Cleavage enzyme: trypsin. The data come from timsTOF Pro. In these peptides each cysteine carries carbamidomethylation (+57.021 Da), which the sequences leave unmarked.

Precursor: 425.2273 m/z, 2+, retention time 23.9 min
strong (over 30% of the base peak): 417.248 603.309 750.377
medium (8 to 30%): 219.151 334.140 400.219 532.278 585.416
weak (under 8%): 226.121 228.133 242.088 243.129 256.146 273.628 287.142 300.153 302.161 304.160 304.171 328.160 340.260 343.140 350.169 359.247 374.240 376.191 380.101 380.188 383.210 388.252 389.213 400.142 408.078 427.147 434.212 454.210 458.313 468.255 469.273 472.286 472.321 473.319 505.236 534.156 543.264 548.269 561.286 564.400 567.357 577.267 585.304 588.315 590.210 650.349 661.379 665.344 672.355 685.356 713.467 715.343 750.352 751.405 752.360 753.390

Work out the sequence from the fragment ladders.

The precursor ion (m/z 425.2273, charge 2+) has a neutral mass of 848.440 Da.

y ladder, read from the C-terminal end, beginning with water plus a proton (19.018):
y2 304.160: +285.142 = a gap consistent with E + R, or V + W
y3 417.248: +113.088 = L/I
y4 532.278: +115.030 = D
y5 603.309: +71.031 = A
y6 750.377: +147.068 = F
Difference between MH+ and the last y ion: 99.07 = V

Sequence with mass gaps: VFADL[285.142]. I and L are not distinguished.

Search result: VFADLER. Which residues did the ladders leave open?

285.142 Da is ER, whose residues add up to 285.144.
Total: 848.439 Da calculated, 848.440 Da from the precursor.

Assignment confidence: 99%
Peak identities: y2 at 304.160; y3 at 417.248; y4 at 532.278; y5 at 603.309; y5^2 at 302.161; y6 at 750.377; y3-NH3 at 400.219; y5-H2O at 585.304; a2 at 219.151; FAD internal at 334.140